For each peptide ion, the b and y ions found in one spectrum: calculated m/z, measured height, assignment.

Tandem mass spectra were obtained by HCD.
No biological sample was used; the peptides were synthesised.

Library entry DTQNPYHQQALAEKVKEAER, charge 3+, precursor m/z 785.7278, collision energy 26
175.119;14.1 <y1>
217.082;5.4 <b2>
345.140;7.8 <b3>
366.206;2.1 <y6++>
375.199;6.8 <y3>
430.253;11.3 <y7++>
459.183;17.7 <b4>
494.775;5.3 <y8++>
504.241;9.9 <y4>
530.293;7.5 <y9++>
556.236;2.3 <b5>
556.741;2.7 <b9++>
586.835;3.0 <y10++>
592.260;7.1 <b10++>
622.354;5.0 <y11++>
632.336;18.7 <y5>
648.802;3.4 <b11++>
686.383;6.0 <y12++>
719.299;2.5 <b6>
731.405;19.8 <y6>
750.412;11.3 <y13++>
818.942;19.5 <y14++>
856.358;4.2 <b7>
859.500;11.1 <y7>
862.424;8.6 <b15++>
900.474;7.9 <y15++>
926.471;3.1 <b16++>
949.000;100.0 <y16++>
988.542;7.6 <y8>
1006.021;25.0 <y17++>
1059.579;7.4 <y9>
1070.051;4.6 <y18++>
1091.032;6.8 <b19++>
1172.663;3.1 <y10>
1183.513;4.3 <b10>

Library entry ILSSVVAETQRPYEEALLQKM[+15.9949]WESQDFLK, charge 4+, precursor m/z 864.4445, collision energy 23
147.113;5.4 <y1>
227.175;25.5 <b2>
314.207;4.9 <b3>
407.265;3.8 <y3>
500.308;3.4 <b5>
664.321;1.7 <y10++>
728.350;2.0 <y11++>
737.383;1.8 <y6>
784.893;1.6 <y12++>
852.425;2.5 <y20+++>
863.784;13.9 <b22+++>
866.425;2.5 <y7>
876.953;2.0 <y14++>
886.107;1.6 <y21+++>
887.455;2.2 <b16++>
929.122;6.6 <y22+++>
943.997;1.5 <b17++>
952.801;14.5 <y23+++>
985.823;27.4 <y24+++>
1018.846;7.4 <y25+++>
1047.857;14.4 <y26+++>
1052.505;2.1 <y8>
1065.860;1.7 <b27+++>
1076.868;100.0 <y27+++>
1103.555;1.5 <b28+++>
1114.562;9.5 <y28+++>
1136.054;1.4 <y18++>
1199.540;2.0 <y9>

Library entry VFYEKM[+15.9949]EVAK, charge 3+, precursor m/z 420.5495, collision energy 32
147.113;100.0 <y1>
218.150;74.1 <y2>
247.144;26.3 <b2>
317.218;23.1 <y3>
361.199;19.6 <y6++>
425.721;12.7 <y7++>
446.261;23.7 <y4>
507.252;59.7 <y8++>
580.786;22.1 <y9++>
593.296;29.9 <y5>
667.345;7.4 <b5>
721.391;34.5 <y6>
850.434;33.6 <y7>
943.423;3.0 <b7>
1013.497;4.9 <y8>

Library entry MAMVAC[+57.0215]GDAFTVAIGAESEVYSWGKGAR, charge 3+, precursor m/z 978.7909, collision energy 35
175.119;29.1 <y1>
203.085;100.0 <b2>
303.178;10.0 <y3>
334.125;50.3 <b3>
433.194;9.1 <b4>
488.294;14.2 <y5>
674.373;11.6 <y6>
720.349;4.3 <y13++>
761.405;19.5 <y7>
924.469;31.2 <y8>
1023.537;22.4 <y9>
1152.580;9.8 <y10>
1239.612;18.5 <y11>
1368.654;12.1 <y12>
1439.691;11.5 <y13>
1496.713;57.4 <y14>
1609.797;17.2 <y15>
1680.834;19.0 <y16>
1880.950;5.1 <y18>

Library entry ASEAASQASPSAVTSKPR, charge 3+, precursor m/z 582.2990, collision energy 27
159.076;16.2 <b2>
175.119;1.7 <y1>
272.172;4.1 <y2>
288.119;22.6 <b3>
359.156;20.2 <b4>
430.193;8.8 <b5>
471.772;17.6 <y9++>
487.299;3.0 <y4>
515.288;30.0 <y10++>
517.225;2.5 <b6>
550.807;35.4 <y11++>
588.346;8.9 <y5>
614.836;20.5 <y12++>
645.284;2.4 <b7>
658.352;100.0 <y13++>
687.415;4.6 <y6>
693.870;76.7 <y14++>
716.321;2.4 <b8>
729.389;49.3 <y15++>
758.452;1.8 <y7>
793.910;23.2 <y16++>
837.426;2.8 <y17++>
845.484;2.6 <y8>
942.537;25.4 <y9>
1029.569;9.4 <y10>
1100.606;7.2 <y11>